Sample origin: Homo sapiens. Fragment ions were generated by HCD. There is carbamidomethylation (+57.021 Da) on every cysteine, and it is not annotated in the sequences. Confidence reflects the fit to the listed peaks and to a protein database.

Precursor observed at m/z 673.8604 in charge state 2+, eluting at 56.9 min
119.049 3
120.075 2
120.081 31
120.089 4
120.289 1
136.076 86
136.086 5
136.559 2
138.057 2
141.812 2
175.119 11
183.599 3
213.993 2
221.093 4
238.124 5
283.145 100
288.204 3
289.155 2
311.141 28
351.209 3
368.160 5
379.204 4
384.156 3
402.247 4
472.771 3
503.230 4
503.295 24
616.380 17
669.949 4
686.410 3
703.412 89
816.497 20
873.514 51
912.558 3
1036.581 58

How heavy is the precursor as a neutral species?
Neutral mass = 2 × (m/z − 1.00728) = 1345.706 Da.

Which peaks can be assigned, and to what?
120.081 → immonium F
136.076 → immonium Y
175.119 → y1
221.093 → int. YG
283.145 → a2
288.204 → y2
311.141 → b2
368.160 → int. FYG
402.247 → y3
503.295 → y4
616.380 → y5
703.412 → y6
816.497 → y7
873.514 → y8
1036.581 → y9

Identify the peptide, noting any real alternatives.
{"YFYGISLTNLR": "99%"}

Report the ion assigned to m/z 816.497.
The m/z 816.497 peak is y7, meaning the last 7 residues (ISLTNLR), charge 1+.

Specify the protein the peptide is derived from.
Steryl-sulfatase (STS, P08842), residues 158 to 168.